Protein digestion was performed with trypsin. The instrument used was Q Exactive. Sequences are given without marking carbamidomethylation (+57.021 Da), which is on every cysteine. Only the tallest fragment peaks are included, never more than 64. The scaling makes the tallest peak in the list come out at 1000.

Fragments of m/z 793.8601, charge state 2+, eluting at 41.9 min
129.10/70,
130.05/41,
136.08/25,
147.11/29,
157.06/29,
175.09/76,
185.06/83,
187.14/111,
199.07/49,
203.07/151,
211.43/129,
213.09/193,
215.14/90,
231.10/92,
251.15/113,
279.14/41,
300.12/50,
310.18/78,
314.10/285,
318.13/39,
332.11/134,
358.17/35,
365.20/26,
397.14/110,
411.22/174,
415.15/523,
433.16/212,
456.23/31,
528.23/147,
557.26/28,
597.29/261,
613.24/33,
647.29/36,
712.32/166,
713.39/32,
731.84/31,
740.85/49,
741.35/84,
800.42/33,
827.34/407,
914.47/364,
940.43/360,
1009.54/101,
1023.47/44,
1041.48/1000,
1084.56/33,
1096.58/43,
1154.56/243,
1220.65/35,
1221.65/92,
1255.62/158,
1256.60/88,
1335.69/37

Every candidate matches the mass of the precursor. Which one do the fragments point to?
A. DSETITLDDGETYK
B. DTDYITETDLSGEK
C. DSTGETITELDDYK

Result: A, DSETITLDDGETYK. b and y ions that find a matching peak: 14 for A, 3 for B and 3 for C.

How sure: very strong
Assigned peaks: y1-H2O 129.10, immonium Y 136.08, y1 147.11, b2-H2O 185.06, TI-CO internal 187.14, b2 203.07, ET-H2O internal 213.09, TI internal 215.14, ET internal 231.10, SET-H2O internal 300.12, y2 310.18, b3-H2O 314.10, SET internal 318.13, b3 332.11, y3 411.22, b4-H2O 415.15, b4 433.16, b5-H2O 528.23, y5 597.29, b6 647.29, y6 712.32, y7 827.34, y8 940.43, y9-H2O 1023.47, y9 1041.48, y10 1154.56, y11 1255.62